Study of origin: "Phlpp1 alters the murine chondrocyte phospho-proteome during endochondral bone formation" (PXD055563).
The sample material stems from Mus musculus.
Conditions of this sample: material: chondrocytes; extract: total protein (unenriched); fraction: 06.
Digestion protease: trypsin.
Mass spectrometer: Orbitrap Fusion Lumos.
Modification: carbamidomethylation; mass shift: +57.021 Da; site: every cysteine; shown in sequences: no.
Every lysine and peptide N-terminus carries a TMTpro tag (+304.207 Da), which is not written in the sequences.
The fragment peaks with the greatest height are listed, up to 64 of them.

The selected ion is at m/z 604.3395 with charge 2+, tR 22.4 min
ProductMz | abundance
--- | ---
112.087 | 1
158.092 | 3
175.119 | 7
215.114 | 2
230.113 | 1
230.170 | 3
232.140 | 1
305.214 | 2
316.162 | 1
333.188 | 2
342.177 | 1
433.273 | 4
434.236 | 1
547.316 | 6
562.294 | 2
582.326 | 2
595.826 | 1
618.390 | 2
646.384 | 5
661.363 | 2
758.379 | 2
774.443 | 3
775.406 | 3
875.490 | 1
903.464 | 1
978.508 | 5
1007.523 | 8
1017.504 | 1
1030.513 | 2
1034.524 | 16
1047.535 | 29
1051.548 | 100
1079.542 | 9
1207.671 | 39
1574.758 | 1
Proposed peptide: QNVQTTGR
Match confidence: firm
Modifications: only the fixed ones
Formula: C43[13C]7H87N15[15N]2O17
Precursor error: +0.3 ppm
Share of listed intensity explained: 33%
Bonds covered: 7 of 7
Organism: Mus musculus
Neutral mass: 1206.664 Da
Stretches of unproven order: none
Assignments: 1207.671 is precursor | 175.119 is y1 | 547.316 is b2 | 646.384 is b3 | 433.273 is b1 | 774.443 is b4 | 775.406 is y7 | 158.092 is y1-NH3 | 758.379 is y7-NH3 | 305.214 is tag ion | 562.294 is y5 | 333.188 is y3 | 618.390 is a3 | 661.363 is y6 | 215.114 is y2-NH3 | 232.140 is y2 | 434.236 is y4 | 316.162 is y3-NH3 | 112.087 is immonium R-NH3 | 595.826 is precursor-NH3 2+ | 875.490 is b5